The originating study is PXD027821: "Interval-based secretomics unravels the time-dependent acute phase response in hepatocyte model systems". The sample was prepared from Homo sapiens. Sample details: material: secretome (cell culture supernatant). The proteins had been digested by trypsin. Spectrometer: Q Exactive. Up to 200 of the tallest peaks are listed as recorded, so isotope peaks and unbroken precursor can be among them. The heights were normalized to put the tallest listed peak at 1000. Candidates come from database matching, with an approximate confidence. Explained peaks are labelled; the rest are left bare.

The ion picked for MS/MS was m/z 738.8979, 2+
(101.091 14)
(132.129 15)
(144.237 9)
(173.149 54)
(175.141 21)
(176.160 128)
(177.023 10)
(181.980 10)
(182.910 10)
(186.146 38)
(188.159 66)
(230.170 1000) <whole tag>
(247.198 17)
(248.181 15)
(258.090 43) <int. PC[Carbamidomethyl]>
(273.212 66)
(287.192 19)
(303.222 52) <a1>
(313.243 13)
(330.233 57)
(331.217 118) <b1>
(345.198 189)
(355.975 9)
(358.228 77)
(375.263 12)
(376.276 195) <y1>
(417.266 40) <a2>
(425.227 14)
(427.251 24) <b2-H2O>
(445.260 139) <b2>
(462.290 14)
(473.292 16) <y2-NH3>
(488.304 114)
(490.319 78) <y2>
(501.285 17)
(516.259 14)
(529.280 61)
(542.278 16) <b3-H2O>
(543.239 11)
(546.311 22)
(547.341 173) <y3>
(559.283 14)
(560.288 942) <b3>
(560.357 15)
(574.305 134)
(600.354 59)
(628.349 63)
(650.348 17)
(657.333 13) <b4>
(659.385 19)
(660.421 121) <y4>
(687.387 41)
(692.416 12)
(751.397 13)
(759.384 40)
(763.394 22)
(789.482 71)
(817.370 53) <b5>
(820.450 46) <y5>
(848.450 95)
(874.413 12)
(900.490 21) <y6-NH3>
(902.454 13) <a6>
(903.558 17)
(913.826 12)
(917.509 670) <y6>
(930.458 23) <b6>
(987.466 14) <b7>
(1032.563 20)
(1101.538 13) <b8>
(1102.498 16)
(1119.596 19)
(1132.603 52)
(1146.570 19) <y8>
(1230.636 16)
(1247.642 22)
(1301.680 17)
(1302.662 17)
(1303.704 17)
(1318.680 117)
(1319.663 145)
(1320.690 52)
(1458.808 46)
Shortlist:
- [TMT6plex]-TNDPC[Carbamidomethyl]LGNK[TMT6plex] [0.99]
Mods: a TMT 6/10/11-plex tag on the N-terminus, carbamidomethylation on C5 and a TMT 6/10/11-plex tag on K9; Molecular formula: C56[13C]8H107N15[15N]2O20S; Theoretical neutral mass: 1475.7808 Da; Mass error: +0.3 ppm; Intensity explained: 62%; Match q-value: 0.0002